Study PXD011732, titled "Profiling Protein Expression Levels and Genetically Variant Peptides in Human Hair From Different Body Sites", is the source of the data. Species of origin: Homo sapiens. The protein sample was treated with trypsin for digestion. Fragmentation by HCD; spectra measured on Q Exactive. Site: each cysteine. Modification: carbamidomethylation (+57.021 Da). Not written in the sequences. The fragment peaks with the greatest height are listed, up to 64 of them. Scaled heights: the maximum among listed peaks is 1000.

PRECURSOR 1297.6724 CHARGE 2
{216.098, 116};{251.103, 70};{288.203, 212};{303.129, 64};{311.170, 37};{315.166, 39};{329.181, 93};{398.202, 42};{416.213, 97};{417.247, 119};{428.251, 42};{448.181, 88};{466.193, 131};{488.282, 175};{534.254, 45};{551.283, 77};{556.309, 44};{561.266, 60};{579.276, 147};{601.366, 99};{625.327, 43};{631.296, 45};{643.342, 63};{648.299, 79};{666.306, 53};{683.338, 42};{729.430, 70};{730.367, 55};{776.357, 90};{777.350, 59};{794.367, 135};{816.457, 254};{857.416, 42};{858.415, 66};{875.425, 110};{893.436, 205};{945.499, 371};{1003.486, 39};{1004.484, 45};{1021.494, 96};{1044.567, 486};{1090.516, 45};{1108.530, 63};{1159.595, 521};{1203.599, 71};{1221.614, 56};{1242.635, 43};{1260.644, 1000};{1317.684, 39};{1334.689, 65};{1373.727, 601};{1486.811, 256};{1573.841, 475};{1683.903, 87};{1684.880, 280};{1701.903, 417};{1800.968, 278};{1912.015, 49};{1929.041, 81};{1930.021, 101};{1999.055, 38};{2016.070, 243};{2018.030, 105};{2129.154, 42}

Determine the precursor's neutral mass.
The expression (m/z − 1.00728) × 2 evaluates to 2593.330 Da.

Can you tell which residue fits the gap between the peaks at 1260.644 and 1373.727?
Measured gap 113.083 versus residue mass 113.084: a match to leucine or isoleucine (L/I).

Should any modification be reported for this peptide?
Yes (deamidation on N14).

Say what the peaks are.
216.098 int. SQ
251.103 b2
288.203 y2
303.129 int. SSQ
311.170 int. SQL-H2O
315.166 int. SQV
329.181 int. SQL
416.213 int. SSQL
417.247 y3
428.251 int. LSQV
448.181 b4-H2O
466.193 b4
488.282 y4
551.283 a5
561.266 b5-H2O
579.276 b5
601.366 y5
648.299 b6-H2O
666.306 b6
729.430 y6
776.357 b7-H2O
794.367 b7
816.457 y7
875.425 b8-H2O
893.436 b8
945.499 y8
1003.486 b9-H2O
1004.484 b9-H2O iso1
1021.494 b9
1044.567 y9
1090.516 b10-H2O
1108.530 b10
1159.595 y10
1203.599 b11-H2O
1221.614 b11
1242.635 y11-H2O
1260.644 y11
1334.689 b12
1373.727 y12
1486.811 y13
1573.841 y14
1683.903 y15-H2O
1684.880 y15-NH3
1701.903 y15
1800.968 y16
1912.015 y17-NH3
1929.041 y17
2016.070 y18
2129.154 y19

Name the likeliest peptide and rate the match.
YSSQLSQVQSLITN[Deamidated]VESQLAEIR [confident]

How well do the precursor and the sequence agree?
Referenced to the computed m/z of 1297.6690, the error is +2.6 ppm.